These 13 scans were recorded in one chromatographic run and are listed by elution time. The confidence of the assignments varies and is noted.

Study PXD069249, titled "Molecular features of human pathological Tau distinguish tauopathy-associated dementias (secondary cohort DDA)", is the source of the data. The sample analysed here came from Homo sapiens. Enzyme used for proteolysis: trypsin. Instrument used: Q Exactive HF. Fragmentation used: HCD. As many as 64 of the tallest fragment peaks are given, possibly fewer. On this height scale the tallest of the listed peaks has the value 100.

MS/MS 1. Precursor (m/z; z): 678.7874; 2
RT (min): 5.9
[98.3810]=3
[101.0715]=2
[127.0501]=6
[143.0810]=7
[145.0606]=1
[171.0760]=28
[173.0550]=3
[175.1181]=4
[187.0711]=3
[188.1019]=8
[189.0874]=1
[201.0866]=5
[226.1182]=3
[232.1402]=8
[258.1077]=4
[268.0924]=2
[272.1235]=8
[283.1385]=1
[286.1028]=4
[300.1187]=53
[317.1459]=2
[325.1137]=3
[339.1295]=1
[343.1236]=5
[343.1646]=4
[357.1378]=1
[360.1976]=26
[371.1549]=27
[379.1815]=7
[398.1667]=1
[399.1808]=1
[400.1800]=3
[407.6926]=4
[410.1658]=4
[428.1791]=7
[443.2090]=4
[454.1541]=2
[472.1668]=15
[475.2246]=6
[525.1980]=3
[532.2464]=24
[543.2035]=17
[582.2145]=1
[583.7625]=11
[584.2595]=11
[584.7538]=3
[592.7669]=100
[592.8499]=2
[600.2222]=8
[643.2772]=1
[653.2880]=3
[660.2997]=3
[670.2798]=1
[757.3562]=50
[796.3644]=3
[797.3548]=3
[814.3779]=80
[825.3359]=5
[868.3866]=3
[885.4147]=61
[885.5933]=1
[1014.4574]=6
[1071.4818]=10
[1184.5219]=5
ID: [Acetyl]-ENGFTMC[Propionamide]QTGR
Confidence in the match: 0.85
Not ruled out: other (0.15)
Modified residues: acetylation on the N-terminus and propionamide on C7
Precursor error: +0.3 ppm
Matched intensity: 9%
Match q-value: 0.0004
Taxon: Homo sapiens
Assignments: 175.1181 (y1) | 232.1402 (y2) | 1014.4574 (y8) | 1071.4818 (y9) | 286.1028 (b2) | 343.1236 (b3) | 584.2595 (y10-H2O++) | 584.7538 (y10-NH3++) | 268.0924 (b2-H2O) | 325.1137 (b3-H2O) | 258.1077 (a2) | 670.2798 (parent-NH3++) | 101.0715 (Q immonium)

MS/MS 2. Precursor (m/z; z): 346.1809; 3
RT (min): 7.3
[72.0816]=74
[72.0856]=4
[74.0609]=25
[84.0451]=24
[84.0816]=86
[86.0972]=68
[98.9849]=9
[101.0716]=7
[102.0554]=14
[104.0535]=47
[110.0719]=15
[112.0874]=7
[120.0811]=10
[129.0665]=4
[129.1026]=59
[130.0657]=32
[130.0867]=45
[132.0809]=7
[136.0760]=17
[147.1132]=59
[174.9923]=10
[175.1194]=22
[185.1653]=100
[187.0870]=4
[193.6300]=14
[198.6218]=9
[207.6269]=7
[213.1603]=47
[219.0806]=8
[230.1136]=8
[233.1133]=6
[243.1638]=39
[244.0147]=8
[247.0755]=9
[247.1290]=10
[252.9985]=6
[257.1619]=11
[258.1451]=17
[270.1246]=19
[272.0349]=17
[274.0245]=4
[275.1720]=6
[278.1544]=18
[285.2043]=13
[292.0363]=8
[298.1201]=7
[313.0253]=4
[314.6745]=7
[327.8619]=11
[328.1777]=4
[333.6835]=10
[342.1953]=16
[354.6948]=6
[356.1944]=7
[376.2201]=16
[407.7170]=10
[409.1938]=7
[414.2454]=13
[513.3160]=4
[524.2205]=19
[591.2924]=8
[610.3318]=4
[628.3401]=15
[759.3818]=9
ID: RKEVDMMK
Confidence in the match: 0.99
Modified residues: none
Precursor error: +0.3 ppm
Matched intensity: 48%
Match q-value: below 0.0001
Taxon: Homo sapiens
Assignments: 147.1132 (y1) | 74.0609 (y1++) | 278.1544 (y2) | 409.1938 (y3) | 524.2205 (y4) | 285.2043 (b2) | 414.2454 (b3) | 207.6269 (b3++) | 513.3160 (b4) | 257.1619 (b4++) | 628.3401 (b5) | 314.6745 (b5++) | 759.3818 (b6) | 129.1026 (y1-H2O) | 130.0867 (y1-NH3) | 198.6218 (b3-H2O++) | 610.3318 (b5-H2O) | 72.0816 (V immonium) | 84.0451 (E-H2O immonium) | 84.0816 (K-NH3 immonium) | 102.0554 (E immonium) | 104.0535 (M immonium) | 112.0874 (R-NH3 immonium)

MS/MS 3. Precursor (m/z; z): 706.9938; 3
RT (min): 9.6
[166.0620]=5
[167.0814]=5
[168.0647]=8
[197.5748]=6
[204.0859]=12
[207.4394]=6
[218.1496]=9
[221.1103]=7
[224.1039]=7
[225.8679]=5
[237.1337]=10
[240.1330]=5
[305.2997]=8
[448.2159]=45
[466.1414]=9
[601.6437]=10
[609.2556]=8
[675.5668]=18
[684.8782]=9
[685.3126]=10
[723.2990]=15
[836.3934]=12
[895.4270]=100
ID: VHENENIGTTEPGEHQEAK
Confidence in the match: 0.90
Modified residues: none
Precursor error: -0.9 ppm
Matched intensity: 60%
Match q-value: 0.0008
Taxon: Homo sapiens
Assignments: 218.1496 (y2) | 895.4270 (y8) | 448.2159 (y8++) | 237.1337 (b2) | 609.2556 (b5) | 723.2990 (b6) | 836.3934 (b7)

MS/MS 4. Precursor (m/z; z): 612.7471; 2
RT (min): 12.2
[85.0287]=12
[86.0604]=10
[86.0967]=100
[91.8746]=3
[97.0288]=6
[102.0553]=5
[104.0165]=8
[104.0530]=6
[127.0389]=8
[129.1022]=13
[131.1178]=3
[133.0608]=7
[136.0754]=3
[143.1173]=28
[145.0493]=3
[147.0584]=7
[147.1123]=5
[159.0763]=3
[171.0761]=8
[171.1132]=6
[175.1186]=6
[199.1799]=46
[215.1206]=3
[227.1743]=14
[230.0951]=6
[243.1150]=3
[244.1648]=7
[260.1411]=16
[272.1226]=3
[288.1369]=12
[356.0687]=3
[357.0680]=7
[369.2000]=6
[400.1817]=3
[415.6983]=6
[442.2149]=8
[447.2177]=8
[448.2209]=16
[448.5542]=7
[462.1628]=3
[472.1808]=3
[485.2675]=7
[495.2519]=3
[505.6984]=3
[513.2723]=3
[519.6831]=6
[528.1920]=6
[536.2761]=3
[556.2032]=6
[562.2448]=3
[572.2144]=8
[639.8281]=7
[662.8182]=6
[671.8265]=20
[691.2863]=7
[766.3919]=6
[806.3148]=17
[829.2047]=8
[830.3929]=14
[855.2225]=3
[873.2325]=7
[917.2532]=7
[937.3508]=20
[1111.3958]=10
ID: IC[Propionamide]MDEDGNEK
Confidence in the match: 0.99
Modified residues: propionamide on C2
Precursor error: -0.2 ppm
Matched intensity: 37%
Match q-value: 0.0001
Taxon: Homo sapiens
Assignments: 147.1123 (y1) | 447.2177 (y4) | 562.2448 (y5) | 691.2863 (y6) | 806.3148 (y7) | 937.3508 (y8) | 1111.3958 (y9) | 556.2032 (y9++) | 288.1369 (b2) | 129.1022 (y1-H2O) | 260.1411 (a2) | 86.0967 (L/I immonium) | 102.0553 (E immonium) | 104.0530 (M immonium)

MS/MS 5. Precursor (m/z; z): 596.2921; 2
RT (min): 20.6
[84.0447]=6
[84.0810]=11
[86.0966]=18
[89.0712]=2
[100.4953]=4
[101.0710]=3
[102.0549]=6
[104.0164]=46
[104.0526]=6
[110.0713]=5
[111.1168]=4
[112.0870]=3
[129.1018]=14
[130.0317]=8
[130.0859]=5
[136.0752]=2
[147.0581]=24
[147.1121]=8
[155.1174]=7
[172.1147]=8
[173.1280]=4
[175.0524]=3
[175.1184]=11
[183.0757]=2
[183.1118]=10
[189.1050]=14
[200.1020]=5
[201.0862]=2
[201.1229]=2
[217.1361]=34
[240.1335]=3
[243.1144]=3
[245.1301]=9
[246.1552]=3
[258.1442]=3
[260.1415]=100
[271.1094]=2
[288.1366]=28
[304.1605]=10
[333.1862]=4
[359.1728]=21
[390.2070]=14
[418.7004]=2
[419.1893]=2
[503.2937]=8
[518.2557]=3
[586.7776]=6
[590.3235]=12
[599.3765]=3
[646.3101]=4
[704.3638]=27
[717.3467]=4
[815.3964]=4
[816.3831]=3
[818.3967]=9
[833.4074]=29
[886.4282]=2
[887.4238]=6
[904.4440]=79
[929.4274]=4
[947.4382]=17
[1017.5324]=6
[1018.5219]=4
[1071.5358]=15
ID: C[Propionamide]LAENSLGSAR
Confidence in the match: 0.99
Modified residues: propionamide on C1
Precursor error: -1.4 ppm
Matched intensity: 61%
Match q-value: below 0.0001
Taxon: Homo sapiens
Assignments: 175.1184 (y1) | 246.1552 (y2) | 333.1862 (y3) | 390.2070 (y4) | 503.2937 (y5) | 590.3235 (y6) | 704.3638 (y7) | 833.4074 (y8) | 904.4440 (y9) | 1017.5324 (y10) | 288.1366 (b2) | 359.1728 (b3) | 815.3964 (y8-H2O) | 816.3831 (y8-NH3) | 886.4282 (y9-H2O) | 887.4238 (y9-NH3) | 147.0581 (a1) | 260.1415 (a2) | 173.1280 (internal-SL-CO) | 183.0757 (internal-AE-H2O) | 183.1118 (internal-SL-H2O) | 201.0862 (internal-AE) | 201.1229 (internal-SL) | 240.1335 (internal-SLG-H2O) | 258.1442 (internal-SLG) | 84.0447 (E-H2O immonium) | 86.0966 (L/I immonium) | 102.0549 (E immonium) | 112.0870 (R-NH3 immonium)

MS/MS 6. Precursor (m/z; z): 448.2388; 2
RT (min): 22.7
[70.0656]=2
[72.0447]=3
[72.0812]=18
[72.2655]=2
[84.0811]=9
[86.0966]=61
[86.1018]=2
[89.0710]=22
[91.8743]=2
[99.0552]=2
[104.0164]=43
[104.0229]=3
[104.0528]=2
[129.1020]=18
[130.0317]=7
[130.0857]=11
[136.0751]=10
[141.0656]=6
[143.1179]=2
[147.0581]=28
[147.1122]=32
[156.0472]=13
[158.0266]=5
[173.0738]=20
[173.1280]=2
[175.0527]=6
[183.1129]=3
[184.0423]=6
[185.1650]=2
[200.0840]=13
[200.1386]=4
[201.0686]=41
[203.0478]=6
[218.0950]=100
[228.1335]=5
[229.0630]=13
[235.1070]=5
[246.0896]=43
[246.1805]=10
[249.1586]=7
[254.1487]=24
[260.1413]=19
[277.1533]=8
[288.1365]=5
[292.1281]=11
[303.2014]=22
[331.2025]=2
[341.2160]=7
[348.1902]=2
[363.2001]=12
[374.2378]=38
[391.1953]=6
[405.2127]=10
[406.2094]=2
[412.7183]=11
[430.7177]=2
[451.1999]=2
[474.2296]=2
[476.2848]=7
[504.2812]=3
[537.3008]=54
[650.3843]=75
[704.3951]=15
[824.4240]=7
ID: AC[Propionamide]LYAGVK
Confidence in the match: 0.99
Modified residues: propionamide on C2
Precursor error: -0.3 ppm
Matched intensity: 64%
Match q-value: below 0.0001
Taxon: Homo sapiens
Assignments: 147.1122 (y1) | 246.1805 (y2) | 303.2014 (y3) | 374.2378 (y4) | 537.3008 (y5) | 650.3843 (y6) | 824.4240 (y7) | 412.7183 (y7++) | 246.0896 (b2) | 129.1020 (y1-H2O) | 130.0857 (y1-NH3) | 218.0950 (a2) | 228.1335 (internal-AGV) | 235.1070 (internal-YA) | 249.1586 (internal-LY-CO) | 260.1413 (internal-C[Propionamide]L-CO) | 277.1533 (internal-LY) | 288.1365 (internal-C[Propionamide]L) | 292.1281 (internal-YAG) | 348.1902 (internal-LYA) | 391.1953 (internal-YAGV) | 405.2127 (internal-LYAG) | 451.1999 (internal-C[Propionamide]LY) | 72.0812 (V immonium) | 84.0811 (K-NH3 immonium) | 86.0966 (L/I immonium) | 136.0751 (Y immonium)

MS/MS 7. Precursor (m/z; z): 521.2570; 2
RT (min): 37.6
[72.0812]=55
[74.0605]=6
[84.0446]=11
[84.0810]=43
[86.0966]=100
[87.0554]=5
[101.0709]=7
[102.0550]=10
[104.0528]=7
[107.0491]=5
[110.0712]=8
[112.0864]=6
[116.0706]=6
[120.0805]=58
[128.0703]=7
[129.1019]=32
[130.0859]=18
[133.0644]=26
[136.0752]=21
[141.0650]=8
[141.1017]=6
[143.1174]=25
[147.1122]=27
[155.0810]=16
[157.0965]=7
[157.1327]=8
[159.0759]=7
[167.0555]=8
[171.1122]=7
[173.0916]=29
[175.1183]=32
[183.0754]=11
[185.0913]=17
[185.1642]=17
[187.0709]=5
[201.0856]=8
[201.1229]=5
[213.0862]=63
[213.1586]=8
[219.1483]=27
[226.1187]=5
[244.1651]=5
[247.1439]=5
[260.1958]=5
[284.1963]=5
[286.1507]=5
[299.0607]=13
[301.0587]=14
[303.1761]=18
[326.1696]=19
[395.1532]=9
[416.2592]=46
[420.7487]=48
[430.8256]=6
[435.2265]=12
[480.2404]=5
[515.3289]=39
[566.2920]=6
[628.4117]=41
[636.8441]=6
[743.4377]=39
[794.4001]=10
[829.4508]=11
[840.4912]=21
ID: no peptide assigned
Seems to contain ions of: EAPDLVLQR [z=2] - 175.1183 (y1) | 201.0856 (b2) | 303.1761 (y2) | 416.2592 (y3) | 515.3289 (y4) | 628.4117 (y5) | 743.4377 (y6) | 840.4912 (y7)

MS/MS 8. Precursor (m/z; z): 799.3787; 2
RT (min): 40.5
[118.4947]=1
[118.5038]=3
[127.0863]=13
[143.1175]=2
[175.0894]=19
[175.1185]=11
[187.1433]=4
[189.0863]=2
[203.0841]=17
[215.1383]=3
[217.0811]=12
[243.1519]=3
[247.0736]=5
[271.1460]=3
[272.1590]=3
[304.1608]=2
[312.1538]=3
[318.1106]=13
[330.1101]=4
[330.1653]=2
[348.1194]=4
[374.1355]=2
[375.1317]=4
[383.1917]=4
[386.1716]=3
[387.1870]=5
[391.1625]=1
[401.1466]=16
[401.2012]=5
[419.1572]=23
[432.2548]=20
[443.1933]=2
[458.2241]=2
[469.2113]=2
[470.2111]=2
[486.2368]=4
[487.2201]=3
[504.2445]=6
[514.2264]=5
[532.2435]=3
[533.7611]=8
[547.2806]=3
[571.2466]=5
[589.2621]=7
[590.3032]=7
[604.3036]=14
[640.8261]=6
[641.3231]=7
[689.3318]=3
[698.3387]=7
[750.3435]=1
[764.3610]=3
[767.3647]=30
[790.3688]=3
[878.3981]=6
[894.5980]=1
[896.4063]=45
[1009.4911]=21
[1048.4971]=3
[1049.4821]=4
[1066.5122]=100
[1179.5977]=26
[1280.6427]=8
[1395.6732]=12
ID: AMDTLGIEYGDKER
Confidence in the match: 0.99
Modified residues: none
Precursor error: -1.6 ppm
Matched intensity: 89%
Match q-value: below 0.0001
Taxon: Homo sapiens
Assignments: 175.1185 (y1) | 304.1608 (y2) | 432.2548 (y3) | 547.2806 (y4) | 604.3036 (y5) | 767.3647 (y6) | 896.4063 (y7) | 1009.4911 (y8) | 1066.5122 (y9) | 533.7611 (y9++) | 1179.5977 (y10) | 590.3032 (y10++) | 1280.6427 (y11) | 640.8261 (y11++) | 1395.6732 (y12) | 698.3387 (y12++) | 203.0841 (b2) | 318.1106 (b3) | 419.1572 (b4) | 532.2435 (b5) | 589.2621 (b6) | 750.3435 (y6-NH3) | 878.3981 (y7-H2O) | 1048.4971 (y9-H2O) | 1049.4821 (y9-NH3) | 689.3318 (y12-H2O++) | 401.1466 (b4-H2O) | 514.2264 (b5-H2O) | 571.2466 (b6-H2O) | 175.0894 (a2) | 391.1625 (a4) | 504.2445 (a5) | 790.3688 (parent-H2O++) | 187.1433 (internal-TL-CO) | 189.0863 (internal-DT-CO) | 215.1383 (internal-TL) | 217.0811 (internal-DT) | 247.0736 (internal-MD) | 272.1590 (internal-TLG) | 312.1538 (internal-DTL-H2O) | 330.1101 (internal-MDT-H2O) | 330.1653 (internal-DTL) | 348.1194 (internal-MDT) | 387.1870 (internal-DTLG) | 641.3231 (y11++ 13C)

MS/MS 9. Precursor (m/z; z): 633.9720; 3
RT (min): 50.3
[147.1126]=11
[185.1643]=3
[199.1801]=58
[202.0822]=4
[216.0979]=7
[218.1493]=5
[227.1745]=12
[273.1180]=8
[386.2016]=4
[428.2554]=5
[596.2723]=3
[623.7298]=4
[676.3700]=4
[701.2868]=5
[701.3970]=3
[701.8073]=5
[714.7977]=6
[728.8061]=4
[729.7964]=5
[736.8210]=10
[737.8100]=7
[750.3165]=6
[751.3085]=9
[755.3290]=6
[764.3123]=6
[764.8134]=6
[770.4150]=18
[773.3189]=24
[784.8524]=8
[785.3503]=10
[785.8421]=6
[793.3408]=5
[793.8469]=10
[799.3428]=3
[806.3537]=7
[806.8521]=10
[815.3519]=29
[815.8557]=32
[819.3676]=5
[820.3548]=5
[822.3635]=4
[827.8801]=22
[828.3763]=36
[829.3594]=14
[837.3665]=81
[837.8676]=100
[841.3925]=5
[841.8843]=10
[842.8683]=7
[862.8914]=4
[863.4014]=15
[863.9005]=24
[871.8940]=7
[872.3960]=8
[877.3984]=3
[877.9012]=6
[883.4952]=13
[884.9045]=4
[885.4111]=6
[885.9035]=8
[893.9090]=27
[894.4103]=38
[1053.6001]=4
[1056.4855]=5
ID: no reliable match

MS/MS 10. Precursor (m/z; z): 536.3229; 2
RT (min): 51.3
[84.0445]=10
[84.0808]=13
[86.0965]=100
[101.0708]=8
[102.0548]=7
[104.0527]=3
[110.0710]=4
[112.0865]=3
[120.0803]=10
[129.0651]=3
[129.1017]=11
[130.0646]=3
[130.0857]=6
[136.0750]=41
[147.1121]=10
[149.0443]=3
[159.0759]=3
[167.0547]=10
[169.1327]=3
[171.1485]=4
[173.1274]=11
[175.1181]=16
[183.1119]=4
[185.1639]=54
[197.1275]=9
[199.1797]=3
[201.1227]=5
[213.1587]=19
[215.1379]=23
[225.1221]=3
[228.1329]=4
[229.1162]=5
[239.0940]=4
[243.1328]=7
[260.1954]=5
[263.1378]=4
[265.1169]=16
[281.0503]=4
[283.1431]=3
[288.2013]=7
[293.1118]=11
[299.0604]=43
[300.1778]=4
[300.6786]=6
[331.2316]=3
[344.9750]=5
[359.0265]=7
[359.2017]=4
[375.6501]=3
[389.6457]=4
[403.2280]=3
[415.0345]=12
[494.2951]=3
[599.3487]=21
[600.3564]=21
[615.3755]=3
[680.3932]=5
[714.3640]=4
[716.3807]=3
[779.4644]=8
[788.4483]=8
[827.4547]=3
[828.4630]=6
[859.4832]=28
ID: LVASAEQLLK
Confidence in the match: 0.90
Modified residues: none
Precursor error: -2.2 ppm
Matched intensity: 41%
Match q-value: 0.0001
Taxon: Homo sapiens
Assignments: 147.1121 (y1) | 260.1954 (y2) | 788.4483 (y7) | 859.4832 (y8) | 213.1587 (b2) | 129.1017 (y1-H2O) | 130.0857 (y1-NH3) | 185.1639 (a2) | 84.0445 (E-H2O immonium) | 84.0808 (K-NH3 immonium) | 86.0965 (L/I immonium) | 101.0708 (Q immonium) | 102.0548 (E immonium)

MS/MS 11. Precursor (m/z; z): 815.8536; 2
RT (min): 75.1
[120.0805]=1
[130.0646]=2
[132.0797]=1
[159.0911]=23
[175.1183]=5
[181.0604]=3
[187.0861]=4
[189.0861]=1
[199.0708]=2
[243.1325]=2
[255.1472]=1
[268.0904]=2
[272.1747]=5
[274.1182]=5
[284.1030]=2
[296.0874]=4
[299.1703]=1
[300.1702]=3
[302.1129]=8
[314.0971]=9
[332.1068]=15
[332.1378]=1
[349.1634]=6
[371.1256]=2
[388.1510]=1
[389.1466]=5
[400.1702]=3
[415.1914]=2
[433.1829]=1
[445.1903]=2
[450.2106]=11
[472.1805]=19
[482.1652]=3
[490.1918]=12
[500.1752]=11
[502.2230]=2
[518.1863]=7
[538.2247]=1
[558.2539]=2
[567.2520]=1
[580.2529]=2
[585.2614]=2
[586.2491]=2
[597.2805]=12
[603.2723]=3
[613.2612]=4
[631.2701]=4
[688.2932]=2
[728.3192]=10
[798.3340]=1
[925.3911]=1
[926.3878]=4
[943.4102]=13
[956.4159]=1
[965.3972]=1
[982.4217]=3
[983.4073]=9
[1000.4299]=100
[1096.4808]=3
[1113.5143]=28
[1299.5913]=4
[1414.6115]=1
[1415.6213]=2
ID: ESDWLGQSMFTC[Propionamide]R
Confidence in the match: 0.99
Modified residues: propionamide on C12
Precursor error: +0.7 ppm
Matched intensity: 84%
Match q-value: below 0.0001
Taxon: Homo sapiens
Assignments: 175.1183 (y1) | 349.1634 (y2) | 450.2106 (y3) | 597.2805 (y4) | 728.3192 (y5) | 943.4102 (y7) | 1000.4299 (y8) | 1113.5143 (y9) | 1299.5913 (y10) | 1414.6115 (y11) | 332.1068 (b3) | 518.1863 (b4) | 631.2701 (b5) | 688.2932 (b6) | 332.1378 (y2-NH3) | 433.1829 (y3-NH3) | 580.2529 (y4-NH3) | 925.3911 (y7-H2O) | 926.3878 (y7-NH3) | 982.4217 (y8-H2O) | 983.4073 (y8-NH3) | 1096.4808 (y9-NH3) | 199.0708 (b2-H2O) | 314.0971 (b3-H2O) | 500.1752 (b4-H2O) | 613.2612 (b5-H2O) | 798.3340 (b7-H2O) | 189.0861 (a2) | 490.1918 (a4) | 603.2723 (a5) | 272.1747 (internal-WL-CO) | 274.1182 (internal-DW-CO) | 299.1703 (internal-LGQ) | 300.1702 (internal-WL) | 302.1129 (internal-DW) | 389.1466 (internal-SDW) | 120.0805 (F immonium) | 159.0911 (W immonium) | 1415.6213 (y11 13C)

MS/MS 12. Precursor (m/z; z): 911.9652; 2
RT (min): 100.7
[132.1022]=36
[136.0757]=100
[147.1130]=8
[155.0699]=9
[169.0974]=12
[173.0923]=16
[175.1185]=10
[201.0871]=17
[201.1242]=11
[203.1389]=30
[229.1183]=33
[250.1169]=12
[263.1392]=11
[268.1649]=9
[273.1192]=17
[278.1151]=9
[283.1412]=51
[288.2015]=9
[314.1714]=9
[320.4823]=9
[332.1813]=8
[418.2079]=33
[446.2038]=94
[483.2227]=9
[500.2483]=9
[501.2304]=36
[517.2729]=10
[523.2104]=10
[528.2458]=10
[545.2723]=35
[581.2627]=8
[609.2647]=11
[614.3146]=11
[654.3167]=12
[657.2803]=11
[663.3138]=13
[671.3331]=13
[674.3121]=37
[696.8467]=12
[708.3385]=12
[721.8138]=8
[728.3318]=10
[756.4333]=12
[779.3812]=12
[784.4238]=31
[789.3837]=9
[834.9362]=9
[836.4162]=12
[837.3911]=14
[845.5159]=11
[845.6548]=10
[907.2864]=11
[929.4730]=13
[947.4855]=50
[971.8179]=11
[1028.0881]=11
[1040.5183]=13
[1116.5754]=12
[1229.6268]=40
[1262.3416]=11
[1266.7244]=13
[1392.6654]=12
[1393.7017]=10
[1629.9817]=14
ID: LDSGQLGLYPANYVEAI
Confidence in the match: 0.99
Modified residues: none
Precursor error: +0.5 ppm
Matched intensity: 60%
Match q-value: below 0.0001
Taxon: Homo sapiens
Assignments: 132.1022 (y1) | 203.1389 (y2) | 332.1813 (y3) | 779.3812 (y7) | 229.1183 (b2) | 501.2304 (b5) | 614.3146 (b6) | 671.3331 (b7) | 784.4238 (b8) | 947.4855 (b9) | 1229.6268 (b12) | 1392.6654 (b13) | 314.1714 (y3-H2O) | 483.2227 (b5-H2O) | 654.3167 (b7-NH3) | 929.4730 (b9-H2O) | 201.1242 (a2) | 273.1192 (internal-SGQ) | 283.1412 (internal-PAN) | 446.2038 (internal-YPAN) | 545.2723 (internal-PANYV) | 674.3121 (internal-PANYVE) | 136.0757 (Y immonium)

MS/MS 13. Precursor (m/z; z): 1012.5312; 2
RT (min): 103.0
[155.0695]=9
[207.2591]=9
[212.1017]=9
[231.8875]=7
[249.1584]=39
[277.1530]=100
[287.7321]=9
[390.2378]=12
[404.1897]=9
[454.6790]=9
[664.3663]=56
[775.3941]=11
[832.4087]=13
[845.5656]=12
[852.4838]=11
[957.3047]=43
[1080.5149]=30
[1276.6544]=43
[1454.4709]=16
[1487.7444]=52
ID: YLIFPNPVC[Propionamide]LEPGISYK
Confidence in the match: 0.90
Modified residues: propionamide on C9
Precursor error: -0.5 ppm
Matched intensity: 64%
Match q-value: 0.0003
Taxon: Homo sapiens
Assignments: 664.3663 (y6) | 1276.6544 (y11) | 1487.7444 (y13) | 277.1530 (b2) | 390.2378 (b3) | 775.3941 (y7-H2O) | 249.1584 (a2) | 212.1017 (internal-PN)